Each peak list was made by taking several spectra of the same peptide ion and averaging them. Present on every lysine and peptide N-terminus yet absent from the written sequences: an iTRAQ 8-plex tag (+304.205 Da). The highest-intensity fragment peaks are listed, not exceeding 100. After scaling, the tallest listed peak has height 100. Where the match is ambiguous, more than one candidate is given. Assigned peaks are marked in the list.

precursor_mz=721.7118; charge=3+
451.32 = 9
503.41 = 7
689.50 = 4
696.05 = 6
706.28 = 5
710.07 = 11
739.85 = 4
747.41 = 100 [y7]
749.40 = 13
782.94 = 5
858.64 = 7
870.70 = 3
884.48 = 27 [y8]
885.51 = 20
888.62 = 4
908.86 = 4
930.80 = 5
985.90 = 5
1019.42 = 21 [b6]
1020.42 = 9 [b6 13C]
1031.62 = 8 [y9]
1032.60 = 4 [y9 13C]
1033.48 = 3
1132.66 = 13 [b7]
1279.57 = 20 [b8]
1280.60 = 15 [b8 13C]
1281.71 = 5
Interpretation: EPDLMELFHPFGAVTR
Posterior probability: 0.90
Modified residues: only the fixed ones | Molecular formula: C92[13C]7H151N24[15N]O27S | Theoretical neutral mass: 2162.1137 Da | Matched intensity: 65% | Order taken from the database: E1-E6, P10-R16

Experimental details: The biological material was derived from Arabidopsis thaliana. These are CID spectra. Expect fragment mass errors of up to 0.5 m/z.